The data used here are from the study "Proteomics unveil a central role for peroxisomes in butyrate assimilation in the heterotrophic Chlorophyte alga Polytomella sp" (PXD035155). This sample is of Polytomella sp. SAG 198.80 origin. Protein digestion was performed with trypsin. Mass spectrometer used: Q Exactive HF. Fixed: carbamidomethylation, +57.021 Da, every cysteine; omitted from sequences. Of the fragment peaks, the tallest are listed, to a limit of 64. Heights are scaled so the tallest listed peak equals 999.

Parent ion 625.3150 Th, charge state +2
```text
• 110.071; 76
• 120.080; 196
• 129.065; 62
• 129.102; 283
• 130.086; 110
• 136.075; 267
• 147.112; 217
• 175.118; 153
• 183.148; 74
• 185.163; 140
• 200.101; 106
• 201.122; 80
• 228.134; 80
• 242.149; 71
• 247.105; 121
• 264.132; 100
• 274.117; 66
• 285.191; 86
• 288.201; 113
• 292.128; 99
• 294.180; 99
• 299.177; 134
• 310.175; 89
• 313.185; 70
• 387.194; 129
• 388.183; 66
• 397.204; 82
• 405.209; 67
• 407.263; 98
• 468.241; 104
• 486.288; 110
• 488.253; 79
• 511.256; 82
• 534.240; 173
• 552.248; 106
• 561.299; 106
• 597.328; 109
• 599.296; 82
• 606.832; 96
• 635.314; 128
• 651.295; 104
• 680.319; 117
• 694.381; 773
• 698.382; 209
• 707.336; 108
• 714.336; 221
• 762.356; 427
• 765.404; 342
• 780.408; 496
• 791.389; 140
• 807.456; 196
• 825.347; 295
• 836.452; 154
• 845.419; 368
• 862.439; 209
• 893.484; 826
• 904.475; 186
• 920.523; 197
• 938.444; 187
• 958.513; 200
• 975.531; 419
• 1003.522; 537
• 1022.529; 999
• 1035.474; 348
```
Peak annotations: y1 = 147.112, y2 = 294.180, y3 = 407.263, y5 = 698.382, y6 = 845.419, y7 = 958.513, b2 = 292.128, b3 = 405.209, b4 = 552.248, y1-H2O = 129.102, y1-NH3 = 130.086, b2-H2O = 274.117, b3-NH3 = 388.183, b4-H2O = 534.240, b6-H2O = 825.347, b7-H2O = 938.444, a2 = 264.132, imm. F = 120.080, imm. Y = 136.075
Top candidate: QYIM[Oxidation]YQLFK
How sure: 0.99
Modified residues: oxidation on M4 | Mass error: -4.7 ppm | Explained intensity: 26% | Bond coverage: 6 of 8 | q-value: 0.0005 | Order not shown by the fragments: Q1-Y2, Y5-Q6